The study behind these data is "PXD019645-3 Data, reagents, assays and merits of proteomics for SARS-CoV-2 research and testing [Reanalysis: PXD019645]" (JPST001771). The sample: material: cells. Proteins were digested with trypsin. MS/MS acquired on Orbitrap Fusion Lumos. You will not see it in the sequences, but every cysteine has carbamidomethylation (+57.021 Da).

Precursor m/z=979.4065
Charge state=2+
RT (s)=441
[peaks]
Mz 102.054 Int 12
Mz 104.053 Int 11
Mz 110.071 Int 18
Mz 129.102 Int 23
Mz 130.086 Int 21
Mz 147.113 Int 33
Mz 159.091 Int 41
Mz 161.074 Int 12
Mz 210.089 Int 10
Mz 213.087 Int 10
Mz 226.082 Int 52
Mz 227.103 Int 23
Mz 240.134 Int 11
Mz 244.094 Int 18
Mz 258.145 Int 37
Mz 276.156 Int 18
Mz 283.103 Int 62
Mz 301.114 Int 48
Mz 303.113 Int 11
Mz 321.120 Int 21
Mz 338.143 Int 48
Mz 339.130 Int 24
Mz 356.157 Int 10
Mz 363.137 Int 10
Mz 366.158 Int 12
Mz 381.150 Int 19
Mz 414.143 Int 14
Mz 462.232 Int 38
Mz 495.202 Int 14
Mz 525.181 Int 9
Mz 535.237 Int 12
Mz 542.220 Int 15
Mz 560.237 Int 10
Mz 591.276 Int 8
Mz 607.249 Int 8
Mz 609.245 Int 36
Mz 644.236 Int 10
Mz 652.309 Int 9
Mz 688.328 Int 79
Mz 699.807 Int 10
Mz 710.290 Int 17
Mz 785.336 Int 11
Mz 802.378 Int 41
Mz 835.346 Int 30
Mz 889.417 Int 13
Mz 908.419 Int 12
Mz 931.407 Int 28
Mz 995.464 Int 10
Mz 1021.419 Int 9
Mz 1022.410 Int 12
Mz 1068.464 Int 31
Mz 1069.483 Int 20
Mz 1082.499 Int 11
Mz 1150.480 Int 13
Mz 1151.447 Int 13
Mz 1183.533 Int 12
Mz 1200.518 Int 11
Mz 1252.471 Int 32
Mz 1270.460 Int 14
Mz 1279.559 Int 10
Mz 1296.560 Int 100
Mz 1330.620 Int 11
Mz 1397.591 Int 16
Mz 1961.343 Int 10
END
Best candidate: ENGMETPMHENPEWEK (confidence 99%)
Intensity explained: 70% | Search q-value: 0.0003 | Observed mass: 1956.798 Da | Order not shown by the fragments: E1-N2, M4-E5, P7-M8
Annotation:
1296.560 → y10
688.328 → y5
283.103 → b3-18
226.082 → b2-18
301.114 → b3
802.378 → y6
159.091 → W immonium
462.232 → y3
258.145 → y2-18
609.245 → PMHEN internal
147.113 → y1
1252.471 → b11-18
1068.464 → y8
931.407 → y7
227.103 → PE internal
129.102 → y1-18
130.086 → y1-17
381.150 → HEN internal
276.156 → y2
244.094 → b2
110.071 → H immonium
1397.591 → y11
542.220 → PEWE internal
414.143 → b4-18
495.202 → PMHE internal
1270.460 → b11
366.158 → PMH internal
102.054 → a1
104.053 → M immonium
785.336 → y6-17
303.113 → NGM internal
363.137 → HEN-18 internal
644.236 → b6-18
1279.559 → y10-17
591.276 → y4